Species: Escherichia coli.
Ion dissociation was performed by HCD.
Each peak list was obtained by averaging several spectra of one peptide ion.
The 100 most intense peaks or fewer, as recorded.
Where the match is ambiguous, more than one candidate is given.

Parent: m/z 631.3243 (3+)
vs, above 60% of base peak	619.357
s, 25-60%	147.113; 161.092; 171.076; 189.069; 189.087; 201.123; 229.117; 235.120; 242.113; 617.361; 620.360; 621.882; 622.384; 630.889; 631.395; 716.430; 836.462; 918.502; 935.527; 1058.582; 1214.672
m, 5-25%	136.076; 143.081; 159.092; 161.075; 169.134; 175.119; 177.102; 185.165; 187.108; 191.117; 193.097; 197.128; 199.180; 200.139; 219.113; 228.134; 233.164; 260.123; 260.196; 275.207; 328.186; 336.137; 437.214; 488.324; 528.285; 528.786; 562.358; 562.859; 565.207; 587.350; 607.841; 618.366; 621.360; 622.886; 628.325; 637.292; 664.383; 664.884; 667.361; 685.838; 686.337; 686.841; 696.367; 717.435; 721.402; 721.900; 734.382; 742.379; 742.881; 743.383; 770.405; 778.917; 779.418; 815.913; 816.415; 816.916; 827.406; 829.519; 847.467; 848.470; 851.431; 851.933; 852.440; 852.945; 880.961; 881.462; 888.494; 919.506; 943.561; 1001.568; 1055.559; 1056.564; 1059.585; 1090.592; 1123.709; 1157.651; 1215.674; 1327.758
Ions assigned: 147.113 [y1] | 275.207 [y2] | 488.324 [y4] | 617.361 [y5] | 716.430 [y6] | 829.519 [y7] | 943.561 [y8] | 1058.582 [y9] | 1157.651 [y10] | 1214.672 [y11] | 607.841 [y11 2+] | 1327.758 [y12] | 664.383 [y12 2+] | 721.900 [y13 2+] | 778.917 [y14 2+] | 880.961 [y16 2+] | 189.069 [b2] | 336.137 [b3] | 565.207 [b5] | 770.405 [y14-NH3 2+] | 161.075 [a2] | 618.366 [y5 isotope] | 664.884 [y12 2+ isotope] | 717.435 [y6 isotope] | 779.418 [y14 2+ isotope] | 881.462 [y16 2+ isotope] | 1059.585 [y9 isotope] | 1215.674 [y11 isotope]
Peptide call: MGFNN[Deamidated]LGVDNLVENVKK - 50% or MGFN[Deamidated]NLGVDNLVENVKK - 45%
These differ only in where the modification sits.
Protein match: Dihydroorotate dehydrogenase (quinone) (pyrD, P0A7E1)
Organism: Escherichia coli